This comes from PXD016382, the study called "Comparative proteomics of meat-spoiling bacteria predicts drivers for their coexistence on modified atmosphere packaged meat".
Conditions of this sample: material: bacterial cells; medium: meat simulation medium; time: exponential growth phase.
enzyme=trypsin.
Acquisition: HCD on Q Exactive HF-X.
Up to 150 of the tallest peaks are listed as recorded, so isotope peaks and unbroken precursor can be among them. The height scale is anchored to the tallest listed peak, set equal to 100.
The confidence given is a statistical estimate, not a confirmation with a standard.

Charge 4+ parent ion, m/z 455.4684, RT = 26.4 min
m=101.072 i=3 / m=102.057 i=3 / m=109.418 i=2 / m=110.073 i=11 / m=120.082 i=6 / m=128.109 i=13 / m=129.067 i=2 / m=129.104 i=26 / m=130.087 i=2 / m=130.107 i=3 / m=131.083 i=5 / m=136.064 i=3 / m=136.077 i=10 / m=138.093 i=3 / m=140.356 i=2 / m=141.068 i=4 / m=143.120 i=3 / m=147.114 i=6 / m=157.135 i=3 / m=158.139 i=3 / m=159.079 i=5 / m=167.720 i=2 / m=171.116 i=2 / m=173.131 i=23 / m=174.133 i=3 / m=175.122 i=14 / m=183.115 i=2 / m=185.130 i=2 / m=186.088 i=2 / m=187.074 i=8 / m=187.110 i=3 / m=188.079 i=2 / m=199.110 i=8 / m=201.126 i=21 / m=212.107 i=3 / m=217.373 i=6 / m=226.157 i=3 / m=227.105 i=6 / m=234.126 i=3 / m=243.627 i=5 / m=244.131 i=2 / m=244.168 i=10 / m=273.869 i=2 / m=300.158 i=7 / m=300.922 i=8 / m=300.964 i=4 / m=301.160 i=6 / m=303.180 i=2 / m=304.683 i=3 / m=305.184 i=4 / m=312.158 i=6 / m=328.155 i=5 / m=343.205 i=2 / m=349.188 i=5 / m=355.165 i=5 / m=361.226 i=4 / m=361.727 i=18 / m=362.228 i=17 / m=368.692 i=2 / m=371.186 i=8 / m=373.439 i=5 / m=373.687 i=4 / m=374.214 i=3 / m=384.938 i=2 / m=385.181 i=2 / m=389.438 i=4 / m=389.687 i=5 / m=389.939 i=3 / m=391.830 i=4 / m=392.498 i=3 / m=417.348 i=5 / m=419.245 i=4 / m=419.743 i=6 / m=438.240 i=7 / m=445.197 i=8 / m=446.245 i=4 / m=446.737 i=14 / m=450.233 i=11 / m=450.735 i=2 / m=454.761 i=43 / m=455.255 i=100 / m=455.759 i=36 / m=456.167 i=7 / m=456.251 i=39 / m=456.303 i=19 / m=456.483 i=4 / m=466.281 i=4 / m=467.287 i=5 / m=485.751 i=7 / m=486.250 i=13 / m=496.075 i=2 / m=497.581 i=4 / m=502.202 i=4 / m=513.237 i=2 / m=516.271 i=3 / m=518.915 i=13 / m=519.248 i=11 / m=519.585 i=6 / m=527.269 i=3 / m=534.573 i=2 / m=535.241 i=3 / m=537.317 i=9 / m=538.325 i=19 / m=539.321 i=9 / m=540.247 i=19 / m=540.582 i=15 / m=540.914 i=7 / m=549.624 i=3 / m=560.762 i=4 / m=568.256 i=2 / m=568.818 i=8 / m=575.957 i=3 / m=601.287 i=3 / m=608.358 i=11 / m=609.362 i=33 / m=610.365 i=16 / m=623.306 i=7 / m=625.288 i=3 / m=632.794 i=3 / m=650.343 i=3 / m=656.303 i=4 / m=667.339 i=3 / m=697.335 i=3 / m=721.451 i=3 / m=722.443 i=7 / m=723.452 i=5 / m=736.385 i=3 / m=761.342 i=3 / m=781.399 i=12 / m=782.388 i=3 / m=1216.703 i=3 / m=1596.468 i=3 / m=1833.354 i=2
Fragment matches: y1 +R = 175.122; y3 +SS = 349.188; y4 +H = 486.250; y4^2 = 243.627; y5 +H = 623.306; y5^2 = 312.158; y6 +I = 736.385; y7^2 +Y = 450.233; y8^2 +A = 485.751; y10^2 +M(+15.99)M(+15.99) = 632.794; y12^2 +EQ = 761.342; y13^3 +P = 540.247; b2 +VT = 201.126; b2-18 = 183.115; a2 = 173.131; int(TPE) = 328.155; int(PEQ) = 355.165; int(PEQM(+15.99)) = 502.202; Q immonium = 101.072; E immonium = 102.057; H immonium = 110.073; Y immonium = 136.077; a2 M+1 = 174.133; y4^2 M+1 = 244.131; y7^2 M+1 = 450.735; y13^3 M+1 = 540.582; y13^3 M+2 = 540.914
Candidates, best first:
1. VTPEQM(+15.99)M(+15.99)AYIHHSSR - 0.99
Modifications: oxidation on M6 and oxidation on M7
Error: +14.1 ppm
Explained intensity: 21%
Cleavages seen: 10 of 14
Neutral mass: 1817.844 Da